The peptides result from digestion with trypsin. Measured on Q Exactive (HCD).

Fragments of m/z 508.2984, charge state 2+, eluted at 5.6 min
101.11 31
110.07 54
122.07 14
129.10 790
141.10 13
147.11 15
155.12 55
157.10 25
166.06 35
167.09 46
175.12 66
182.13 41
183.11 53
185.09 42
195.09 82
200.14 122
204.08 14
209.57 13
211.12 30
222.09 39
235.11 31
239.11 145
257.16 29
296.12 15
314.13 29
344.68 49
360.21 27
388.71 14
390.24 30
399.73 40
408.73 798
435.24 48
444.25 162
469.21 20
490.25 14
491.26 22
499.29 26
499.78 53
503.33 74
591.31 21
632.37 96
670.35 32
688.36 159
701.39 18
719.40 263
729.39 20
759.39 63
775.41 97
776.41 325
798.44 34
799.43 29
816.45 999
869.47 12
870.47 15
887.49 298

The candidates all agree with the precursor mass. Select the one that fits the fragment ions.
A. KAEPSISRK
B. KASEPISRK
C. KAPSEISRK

Final answer: C, KAPSEISRK. Matching the b and y ions to the spectrum gives 9 for A, 9 for B and 12 for C.

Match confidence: 99%
Peak identities: y(1) +K = 147.11; y(3) +SR = 390.24; y(4) +I = 503.33; y(5) +E = 632.37; y(6) +S = 719.40; y(6)(2+) = 360.21; y(7) +P = 816.45; y(7)(2+) = 408.73; y(8) +A = 887.49; y(8)(2+) = 444.25; b(2) +KA = 200.14; b(8) = 869.47; y(1)-18 = 129.10; y(6)-18 = 701.39; y(7)-18 = 798.44; y(7)-17 = 799.43; y(7)-18(2+) = 399.73; y(8)-17 = 870.47; b(2)-18 = 182.13; b(2)-17 = 183.11; a(1) = 101.11; precursor-18(2+) = 499.29; precursor-17(2+) = 499.78; internal PS-28 = 157.10; internal PS = 185.09; internal PSE-18 = 296.12; internal PSE = 314.13; internal PSEISR = 670.35